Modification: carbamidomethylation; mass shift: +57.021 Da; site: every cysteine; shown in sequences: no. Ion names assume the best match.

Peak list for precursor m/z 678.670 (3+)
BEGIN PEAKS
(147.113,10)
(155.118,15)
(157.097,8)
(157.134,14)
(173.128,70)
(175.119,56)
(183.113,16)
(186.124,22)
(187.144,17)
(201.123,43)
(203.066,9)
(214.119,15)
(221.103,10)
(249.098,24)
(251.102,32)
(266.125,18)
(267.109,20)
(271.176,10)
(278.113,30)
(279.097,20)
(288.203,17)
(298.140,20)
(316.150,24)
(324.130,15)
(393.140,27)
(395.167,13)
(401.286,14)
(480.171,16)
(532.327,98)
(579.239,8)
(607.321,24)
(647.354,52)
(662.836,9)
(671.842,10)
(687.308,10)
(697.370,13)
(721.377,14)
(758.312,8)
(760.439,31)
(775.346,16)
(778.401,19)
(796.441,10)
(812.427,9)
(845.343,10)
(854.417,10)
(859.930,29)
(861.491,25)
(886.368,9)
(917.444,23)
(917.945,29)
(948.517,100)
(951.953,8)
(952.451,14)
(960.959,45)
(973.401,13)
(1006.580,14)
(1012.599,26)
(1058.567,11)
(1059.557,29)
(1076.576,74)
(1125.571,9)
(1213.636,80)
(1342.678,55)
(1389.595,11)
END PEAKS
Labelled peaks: 175.119: y1, 288.203: y2, 401.286: y3, 532.327: y4, 647.354: y5, 760.439: y6, 861.491: y7, 948.517: y8, 1076.576: y9, 1213.636: y10, 607.321: y10^2, 1342.678: y11, 671.842: y11^2, 721.377: y12^2, 778.401: y13^2, 859.930: y14^2, 917.444: y15^2, 960.959: y16^2, 201.123: b2, 316.150: b3, 271.176: y2-NH3, 1058.567: y9-H2O, 1059.557: y9-NH3, 662.836: y11-H2O^2, 951.953: y16-H2O^2, 952.451: y16-NH3^2, 183.113: b2-H2O, 298.140: b3-H2O, 173.128: a2, 186.124: internal-NV-CO, 203.066: internal-SD, 214.119: internal-NV, 249.098: internal-EH-H2O, 251.102: internal-DY-CO, 266.125: internal-HQ, 267.109: internal-EH, 278.113: internal-YN, 279.097: internal-DY, 393.140: internal-DYN, 395.167: internal-EHQ, 480.171: internal-SDYN, 917.945: y15^2+i
Possible sequences:
1. LSDYNVEHQSTIDMLLR [almost certain, 99%]
Theoretical neutral mass: 2032.9888 Da; Matched intensity: 83%; Cleavages seen: 16 of 16; Order not fixed by the main ion series: none

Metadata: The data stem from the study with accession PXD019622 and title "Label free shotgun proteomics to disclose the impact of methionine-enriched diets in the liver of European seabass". Organism(s): Dicentrarchus labrax. Experimental condition: material: liver; time: 85 days of feeding. Digest: trypsin. Measurements were performed with Q Exactive as the instrument.